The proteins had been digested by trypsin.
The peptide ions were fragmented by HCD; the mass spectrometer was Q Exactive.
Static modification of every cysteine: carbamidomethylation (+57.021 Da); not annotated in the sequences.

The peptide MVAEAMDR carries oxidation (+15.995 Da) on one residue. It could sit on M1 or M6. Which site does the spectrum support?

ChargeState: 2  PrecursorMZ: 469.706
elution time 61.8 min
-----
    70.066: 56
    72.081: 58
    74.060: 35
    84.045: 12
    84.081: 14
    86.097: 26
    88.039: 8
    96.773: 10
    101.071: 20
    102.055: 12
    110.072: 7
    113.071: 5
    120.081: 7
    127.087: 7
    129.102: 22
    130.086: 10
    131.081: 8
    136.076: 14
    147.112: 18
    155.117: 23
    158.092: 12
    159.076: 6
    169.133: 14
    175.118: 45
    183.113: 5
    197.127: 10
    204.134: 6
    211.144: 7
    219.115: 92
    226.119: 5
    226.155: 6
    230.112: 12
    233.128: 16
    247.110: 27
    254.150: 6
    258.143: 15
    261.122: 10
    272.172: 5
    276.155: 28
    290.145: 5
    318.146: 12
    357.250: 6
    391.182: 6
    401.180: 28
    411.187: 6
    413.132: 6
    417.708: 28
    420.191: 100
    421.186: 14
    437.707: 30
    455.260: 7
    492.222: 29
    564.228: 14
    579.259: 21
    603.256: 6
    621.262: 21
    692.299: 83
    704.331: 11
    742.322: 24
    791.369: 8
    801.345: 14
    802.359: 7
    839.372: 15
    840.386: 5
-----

The observation of b2 at 247.110, y4 at 492.222 and y6 at 692.299 is consistent with M1 and inconsistent with M6. The site is M1, that is, M[Oxidation]VAEAMDR.

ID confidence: 0.99
Fragment annotation:
72.08,imm(V)
84.05,imm(E-H2O)
88.04,imm(D)
102.06,imm(E)
158.09,y1-NH3
175.12,y1
183.11,b2-CH4SO
219.12,a2
247.11,b2
254.15,b3-CH4SO
290.15,y2
318.15,b3
421.19,y3
437.71,parent-CH4SO++
492.22,y4
603.26,y5-H2O
621.26,y5
692.30,y6
791.37,y7